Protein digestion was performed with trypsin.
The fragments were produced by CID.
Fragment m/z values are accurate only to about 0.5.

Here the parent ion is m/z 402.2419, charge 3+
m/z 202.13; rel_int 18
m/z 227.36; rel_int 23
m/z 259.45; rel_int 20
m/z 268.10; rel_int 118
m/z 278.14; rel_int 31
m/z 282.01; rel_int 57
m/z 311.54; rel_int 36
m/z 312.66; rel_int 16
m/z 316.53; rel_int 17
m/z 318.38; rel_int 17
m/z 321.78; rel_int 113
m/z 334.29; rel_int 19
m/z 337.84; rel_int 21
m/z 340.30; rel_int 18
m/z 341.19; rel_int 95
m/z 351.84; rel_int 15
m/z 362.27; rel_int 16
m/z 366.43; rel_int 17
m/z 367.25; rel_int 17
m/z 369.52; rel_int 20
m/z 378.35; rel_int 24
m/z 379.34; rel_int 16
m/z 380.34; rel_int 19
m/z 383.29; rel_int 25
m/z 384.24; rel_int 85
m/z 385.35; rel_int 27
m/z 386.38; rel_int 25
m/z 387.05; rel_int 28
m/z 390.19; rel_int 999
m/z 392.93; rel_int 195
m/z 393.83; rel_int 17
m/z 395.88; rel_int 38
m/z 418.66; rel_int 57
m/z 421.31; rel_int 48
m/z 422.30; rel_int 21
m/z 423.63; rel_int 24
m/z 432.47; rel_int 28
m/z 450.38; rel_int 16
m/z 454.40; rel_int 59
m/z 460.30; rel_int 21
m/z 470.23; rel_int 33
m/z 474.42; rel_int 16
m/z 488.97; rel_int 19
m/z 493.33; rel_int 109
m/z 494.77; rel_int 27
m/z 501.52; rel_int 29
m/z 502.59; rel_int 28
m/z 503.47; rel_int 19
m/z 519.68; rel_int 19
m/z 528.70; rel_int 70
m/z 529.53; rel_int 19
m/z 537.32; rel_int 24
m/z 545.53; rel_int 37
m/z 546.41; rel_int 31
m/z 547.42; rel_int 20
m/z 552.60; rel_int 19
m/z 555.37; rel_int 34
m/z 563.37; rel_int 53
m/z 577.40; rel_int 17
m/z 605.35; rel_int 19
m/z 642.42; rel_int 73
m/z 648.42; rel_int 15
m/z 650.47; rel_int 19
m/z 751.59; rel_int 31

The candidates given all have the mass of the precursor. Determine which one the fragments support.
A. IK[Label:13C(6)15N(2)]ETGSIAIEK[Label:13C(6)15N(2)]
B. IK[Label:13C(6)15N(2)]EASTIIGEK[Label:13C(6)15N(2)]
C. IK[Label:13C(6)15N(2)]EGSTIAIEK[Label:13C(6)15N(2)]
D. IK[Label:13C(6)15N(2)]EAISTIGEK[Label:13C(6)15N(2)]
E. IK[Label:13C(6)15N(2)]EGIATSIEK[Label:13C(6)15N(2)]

Best fit: D
The counts of b and y ions that match are 6 for A, 11 for B, 5 for C, 16 for D and 3 for E.

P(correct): 99%
Fragment matches:
y6++ 321.78
y3 341.19
y7++ 378.35
y4 454.40
y5 555.37
b5 563.37
y6 642.42
b7 751.59